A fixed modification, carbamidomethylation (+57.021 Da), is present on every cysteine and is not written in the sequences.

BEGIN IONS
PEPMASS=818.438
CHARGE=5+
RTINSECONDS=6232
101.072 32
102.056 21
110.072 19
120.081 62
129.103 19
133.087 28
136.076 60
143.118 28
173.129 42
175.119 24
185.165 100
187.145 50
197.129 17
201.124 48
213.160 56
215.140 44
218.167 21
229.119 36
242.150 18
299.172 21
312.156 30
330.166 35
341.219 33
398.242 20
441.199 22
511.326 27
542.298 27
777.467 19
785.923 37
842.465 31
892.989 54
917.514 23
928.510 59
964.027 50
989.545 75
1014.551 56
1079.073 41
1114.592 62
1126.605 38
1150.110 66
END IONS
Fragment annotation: y1 +R = 175.119 | y7 = 777.467 | y9 +PD = 989.545 | y10 +H = 1126.605 | y13^2 +TTK[GG] = 785.923 | y14^2 +L = 842.465 | y15^2 +T = 892.989 | y16^2 +A = 928.510 | y17^2 +A = 964.027 | y18^2 +T = 1014.551 | y19^2 +E = 1079.073 | y20^2 +A = 1114.592 | y21^2 +A = 1150.110 | b2 +VI = 213.160 | b3 +Q = 341.219 | b4 +G = 398.242 | b5 +L = 511.326 | b9 = 917.514 | a2 = 185.165 | internal VT-CO = 173.129 | internal TL-CO = 187.145 | internal TL-H2O = 197.129 | internal VT = 201.124 | internal TL = 215.140 | internal VE = 229.119 | internal IQ = 242.150 | internal IQG = 299.172 | internal TVE-H2O = 312.156 | internal TVE = 330.166 | immonium Q = 101.072 | immonium E = 102.056 | immonium H = 110.072 | immonium Y = 136.076
Proposed sequence: VIQGLYSGVTTVELDTLAAETAATLTTK[GG]HPDYAILAAR
Certainty: 90%
Modifications: a diglycine remnant of ubiquitin on K28 | Share of listed intensity explained: 87% | Bond coverage: 18 of 37 | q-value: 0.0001 | Protein: Ribonucleoside-diphosphate reductase large subunit (RRM1, P23921)

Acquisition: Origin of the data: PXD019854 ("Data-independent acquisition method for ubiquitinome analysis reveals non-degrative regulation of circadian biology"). The sample was prepared from Homo sapiens. The peptides result from digestion with trypsin. The spectra come from Q Exactive, and fragmentation was by HCD.